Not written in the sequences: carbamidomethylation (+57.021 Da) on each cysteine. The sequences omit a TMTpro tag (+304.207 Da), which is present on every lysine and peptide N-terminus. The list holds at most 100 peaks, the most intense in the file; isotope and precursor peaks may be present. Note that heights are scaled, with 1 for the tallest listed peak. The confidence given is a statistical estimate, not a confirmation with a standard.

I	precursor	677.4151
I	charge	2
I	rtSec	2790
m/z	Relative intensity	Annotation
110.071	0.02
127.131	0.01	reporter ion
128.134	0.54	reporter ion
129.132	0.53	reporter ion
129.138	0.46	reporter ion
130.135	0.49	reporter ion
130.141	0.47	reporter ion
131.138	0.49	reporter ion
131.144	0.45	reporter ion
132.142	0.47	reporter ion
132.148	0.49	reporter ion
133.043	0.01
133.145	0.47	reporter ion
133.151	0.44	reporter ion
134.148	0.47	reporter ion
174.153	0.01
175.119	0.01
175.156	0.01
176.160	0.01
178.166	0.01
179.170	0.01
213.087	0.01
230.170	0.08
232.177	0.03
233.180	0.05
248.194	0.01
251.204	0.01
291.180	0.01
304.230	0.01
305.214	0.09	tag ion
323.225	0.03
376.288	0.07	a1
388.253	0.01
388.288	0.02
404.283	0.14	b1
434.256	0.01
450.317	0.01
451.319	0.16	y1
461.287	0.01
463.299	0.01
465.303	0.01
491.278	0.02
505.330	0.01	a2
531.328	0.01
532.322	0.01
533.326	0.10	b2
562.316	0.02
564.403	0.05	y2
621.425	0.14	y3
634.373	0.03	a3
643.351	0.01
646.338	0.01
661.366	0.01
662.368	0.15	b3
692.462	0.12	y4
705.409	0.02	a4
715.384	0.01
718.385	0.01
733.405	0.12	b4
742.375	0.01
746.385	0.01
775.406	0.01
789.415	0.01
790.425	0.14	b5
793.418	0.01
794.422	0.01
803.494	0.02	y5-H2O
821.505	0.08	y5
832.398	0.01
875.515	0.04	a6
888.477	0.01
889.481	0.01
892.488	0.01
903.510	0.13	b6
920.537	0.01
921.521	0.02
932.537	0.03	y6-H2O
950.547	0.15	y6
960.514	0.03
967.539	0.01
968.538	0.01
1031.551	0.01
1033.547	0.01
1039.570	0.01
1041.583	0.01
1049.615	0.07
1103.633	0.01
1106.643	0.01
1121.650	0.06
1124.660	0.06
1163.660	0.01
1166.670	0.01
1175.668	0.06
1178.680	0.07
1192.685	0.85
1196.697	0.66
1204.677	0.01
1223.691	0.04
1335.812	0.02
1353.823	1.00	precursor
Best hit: VEEAGLK - 0.99
Elemental formula: C48[13C]14H106N10[15N]4O18 | Theoretical neutral mass: 1352.8161 Da | Error: -0.3 ppm | Share of listed intensity explained: 77% | Bonds covered: 6 of 6 | Measured neutral mass: 1352.816 Da | Stretches of unproven order: none

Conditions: Sample source (organism): Rattus norvegicus. Sample details: material: hippocampus; time: aged (70 weeks old at start); tmt mix: ethanol gavage and water gavage rats; fraction: 22. Digest: trypsin. What were the spectra measured on? Q Exactive HF.